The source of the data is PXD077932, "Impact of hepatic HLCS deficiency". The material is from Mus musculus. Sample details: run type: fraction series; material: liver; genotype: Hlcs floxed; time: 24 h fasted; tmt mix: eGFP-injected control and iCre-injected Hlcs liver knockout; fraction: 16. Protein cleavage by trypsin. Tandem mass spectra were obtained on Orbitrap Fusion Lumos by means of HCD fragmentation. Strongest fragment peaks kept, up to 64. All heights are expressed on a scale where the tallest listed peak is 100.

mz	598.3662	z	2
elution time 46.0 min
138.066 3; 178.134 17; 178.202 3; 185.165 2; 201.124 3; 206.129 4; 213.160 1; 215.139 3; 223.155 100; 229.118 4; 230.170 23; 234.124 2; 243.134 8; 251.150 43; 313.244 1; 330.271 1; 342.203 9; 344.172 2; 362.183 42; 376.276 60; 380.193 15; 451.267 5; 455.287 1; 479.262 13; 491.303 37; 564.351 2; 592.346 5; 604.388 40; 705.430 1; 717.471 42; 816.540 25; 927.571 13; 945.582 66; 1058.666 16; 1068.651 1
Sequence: HIEVLIDK(tmt) (prob. 99%)
Chemical formula: C52[13C]4H95N12[15N]O15
Calculated mass: 1194.7175 Da
Cleavages seen: 7 of 7
Species: Mus musculus
Order taken from the database: none
Matched peaks:
138.066 3 ?; 178.134 17 ?; 178.202 3 ?; 185.165 2 internal-VL-28; 201.124 3 internal-EV-28; 206.129 4 ?; 213.160 1 internal-VL; 215.139 3 internal-IE-28; 223.155 100 a2; 229.118 4 internal-EV; 230.170 23 tag ion; 234.124 2 ?; 243.134 8 internal-IE; 251.150 43 b2; 313.244 1 ?; 330.271 1 ?; 342.203 9 internal-IEV; 344.172 2 ?; 362.183 42 b3-18; 376.276 60 y1; 380.193 15 b3; 451.267 5 a4; 455.287 1 internal-IEVL; 479.262 13 b4; 491.303 37 y2; 564.351 2 a5; 592.346 5 b5; 604.388 40 y3; 705.430 1 b6; 717.471 42 y4; 816.540 25 y5; 927.571 13 y6-18; 945.582 66 y6; 1058.666 16 y7; 1068.651 1 ?